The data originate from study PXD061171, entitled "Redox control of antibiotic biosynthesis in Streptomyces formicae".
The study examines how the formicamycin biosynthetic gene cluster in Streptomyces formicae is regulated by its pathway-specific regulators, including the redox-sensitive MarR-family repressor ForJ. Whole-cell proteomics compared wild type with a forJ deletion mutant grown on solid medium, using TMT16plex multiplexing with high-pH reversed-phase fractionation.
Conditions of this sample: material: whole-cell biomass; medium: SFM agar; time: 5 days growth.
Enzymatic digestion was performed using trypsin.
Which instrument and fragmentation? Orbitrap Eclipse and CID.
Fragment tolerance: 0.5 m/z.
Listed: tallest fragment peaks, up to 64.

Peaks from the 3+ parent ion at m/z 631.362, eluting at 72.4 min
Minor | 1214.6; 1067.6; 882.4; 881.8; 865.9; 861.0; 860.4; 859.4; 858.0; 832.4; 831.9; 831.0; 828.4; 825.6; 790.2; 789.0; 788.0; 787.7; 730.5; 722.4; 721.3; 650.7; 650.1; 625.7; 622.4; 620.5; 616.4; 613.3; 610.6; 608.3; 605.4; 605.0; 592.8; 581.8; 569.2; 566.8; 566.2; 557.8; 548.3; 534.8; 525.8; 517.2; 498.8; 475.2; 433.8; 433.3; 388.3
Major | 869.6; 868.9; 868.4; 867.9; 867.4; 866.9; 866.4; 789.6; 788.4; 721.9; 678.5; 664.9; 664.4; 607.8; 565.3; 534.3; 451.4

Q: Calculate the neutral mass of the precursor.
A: The neutral mass is 1891.064 Da, from (m/z − 1.00728) × 3.

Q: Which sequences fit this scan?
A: [+304.2071]-RFQEMAFLNK[+304.2071]
How sure: 99%

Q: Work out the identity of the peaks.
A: y1 = 451.4, b5++ = 498.8, b6-NH3++ or b6-H2O++ = 525.8, b6++ = 534.3, y2-NH3 = 548.3, y2 = 565.3, y2 iso1 = 566.2, b7++ = 607.8, p-H2O+++ = 625.7, b8++ = 664.4, y3 = 678.5, b9++ = 721.3, y4 = 825.6, b6 = 1067.6, b7 = 1214.6